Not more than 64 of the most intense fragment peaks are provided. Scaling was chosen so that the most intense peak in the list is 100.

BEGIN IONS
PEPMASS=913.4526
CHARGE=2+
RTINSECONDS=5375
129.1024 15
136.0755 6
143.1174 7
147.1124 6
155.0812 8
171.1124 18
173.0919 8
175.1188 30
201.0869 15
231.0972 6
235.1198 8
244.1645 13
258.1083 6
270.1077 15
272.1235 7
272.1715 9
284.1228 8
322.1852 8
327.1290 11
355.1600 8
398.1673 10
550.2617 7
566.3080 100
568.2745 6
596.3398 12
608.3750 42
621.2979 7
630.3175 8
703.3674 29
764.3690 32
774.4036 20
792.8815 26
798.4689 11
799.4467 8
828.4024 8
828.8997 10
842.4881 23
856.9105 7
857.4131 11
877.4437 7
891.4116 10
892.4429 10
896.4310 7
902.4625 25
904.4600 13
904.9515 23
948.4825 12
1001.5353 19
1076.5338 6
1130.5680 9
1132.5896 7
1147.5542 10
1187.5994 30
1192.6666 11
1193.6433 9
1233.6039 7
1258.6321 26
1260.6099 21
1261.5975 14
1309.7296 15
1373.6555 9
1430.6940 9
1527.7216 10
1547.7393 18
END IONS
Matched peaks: {"y1+ +R": 175.1188, "y2+ +F": 322.1852, "y4+ +PF": 566.3080, "y5+ +H": 703.3674, "y6+ +A": 774.4036, "y7+ +Q": 902.4625, "y8+ +V": 1001.5353, "y9+ +E": 1130.5680, "y10+ +G": 1187.5994, "y11+ +A": 1258.6321, "y12+ +D": 1373.6555, "y13+ +G": 1430.6940, "y14+ +P": 1527.7216, "y14++": 764.3690, "y15++ +G": 792.8815, "y16++ +A": 828.4024, "y17++ +G": 856.9105, "b2+ +LG": 171.1124, "b7+": 568.2745, "b14+": 1260.6099, "b7-H2O+": 550.2617, "b8-H2O+": 621.2979, "a2+": 143.1174, "p-NH3++": 904.9515, "int(GP)": 155.0812, "int(HP)": 235.1198, "int(AGE)": 258.1083, "int(PGD)": 270.1077, "int(GPGD)": 327.1290, "int(PGDAG)": 398.1673, "y16++ 13C": 828.8997, "y17++ 13C": 857.4131}
Putative peptide: LGAGPGDAGEVQAHPFFR - 0.99
Modifications: none
Elemental formula: C82H120N24O24
Calculated mass: 1824.8907 Da
Precursor mass error: -0.0 ppm
Share of listed intensity explained: 61%
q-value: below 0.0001
Precursor neutral mass: 1824.891 Da
Order taken from the database: P15-F16

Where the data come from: The study covers Homo sapiens and Mus musculus. Digestion protease: trypsin. Source instrument: Q Exactive.